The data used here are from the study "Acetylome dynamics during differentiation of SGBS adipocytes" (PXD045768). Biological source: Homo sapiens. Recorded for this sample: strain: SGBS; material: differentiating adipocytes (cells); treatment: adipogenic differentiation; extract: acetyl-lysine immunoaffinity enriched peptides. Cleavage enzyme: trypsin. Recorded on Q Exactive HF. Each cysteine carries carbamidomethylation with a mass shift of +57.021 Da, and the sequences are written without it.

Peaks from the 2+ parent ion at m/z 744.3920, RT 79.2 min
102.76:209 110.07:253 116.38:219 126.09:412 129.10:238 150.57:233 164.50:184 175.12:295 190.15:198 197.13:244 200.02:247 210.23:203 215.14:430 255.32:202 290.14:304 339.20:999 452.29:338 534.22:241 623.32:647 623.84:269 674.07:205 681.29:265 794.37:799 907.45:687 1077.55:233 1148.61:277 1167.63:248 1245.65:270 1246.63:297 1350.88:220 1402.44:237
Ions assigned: 175.12 = y1+ | 290.14 = y2+ | 534.22 = y4+ | 681.29 = y5+ | 794.37 = y6+ | 907.45 = y7+ | 1077.55 = y8+ | 1148.61 = y9+ | 1245.65 = y10+ | 623.32 = y10++ | 339.20 = b6-NH3++ | 215.14 = a2+ | 452.29 = int(IPAK[Acetyl]) | 126.09 = Imm-K(ac)-NH3
Top hit: EIPAK[Acetyl]IIFEDDR
Certainty: 99%
Other candidates: none close
Chemical formula: C67H106N16O22 | Error: +1.8 ppm | Intensity explained: 61% | Cleavages seen: 9 of 11 | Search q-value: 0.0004 | Source protein: Adenosine 5'-monophosphoramidase HINT1 (HINT1, P49773) | Residues: 26-37 | Taxon: Homo sapiens | Observed mass: 1486.769 Da | Residues whose order the peaks leave open: E1-I2, E9-D10